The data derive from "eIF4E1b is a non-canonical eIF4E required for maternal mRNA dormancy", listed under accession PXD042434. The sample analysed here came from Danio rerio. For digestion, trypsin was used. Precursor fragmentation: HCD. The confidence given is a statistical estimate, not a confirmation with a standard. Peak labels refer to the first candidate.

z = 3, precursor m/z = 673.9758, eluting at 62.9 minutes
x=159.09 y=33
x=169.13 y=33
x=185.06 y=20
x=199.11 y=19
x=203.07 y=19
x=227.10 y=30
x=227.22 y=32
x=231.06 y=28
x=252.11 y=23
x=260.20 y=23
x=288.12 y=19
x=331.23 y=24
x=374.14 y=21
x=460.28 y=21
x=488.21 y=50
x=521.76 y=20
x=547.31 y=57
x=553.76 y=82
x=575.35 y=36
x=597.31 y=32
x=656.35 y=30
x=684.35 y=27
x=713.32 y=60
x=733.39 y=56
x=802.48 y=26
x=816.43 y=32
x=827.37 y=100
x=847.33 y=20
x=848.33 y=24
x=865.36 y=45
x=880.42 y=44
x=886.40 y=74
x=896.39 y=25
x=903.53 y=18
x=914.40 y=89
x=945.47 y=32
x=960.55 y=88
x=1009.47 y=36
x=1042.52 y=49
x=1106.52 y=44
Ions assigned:
- 159.09: imm(W)
- 199.11: int(PE-CO)
- 203.07: a(2)
- 227.10: int(PE)
- 231.06: b(2)
- 260.20: y(2)
- 288.12: int(SEA)
- 331.23: y(3)
- 374.14: int(PEM[+15.9949])
- 460.28: y(4)
- 488.21: b(4)
- 521.76: y(9)-CH4SO 2+
- 547.31: y(5)
- 553.76: y(9) 2+
- 713.32: b(7)
- 733.39: y(6)
- 816.43: y(7)-CH4SO
- 827.37: b(8)
- 880.42: y(7)
- 886.40: a(9)
- 896.39: b(9)-H2O
- 914.40: b(9)
- 945.47: y(8)-CH4SO
- 1009.47: y(8)
- 1042.52: y(9)-CH4SO
- 1106.52: y(9)
Best candidate: DDTRPGANSPEM[+15.9949]WSEAIK
Probability: 99%
PTMs: oxidation on M12; Precursor error: +2.6 ppm; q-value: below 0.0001; Species: Danio rerio; Observed mass: 2018.906 Da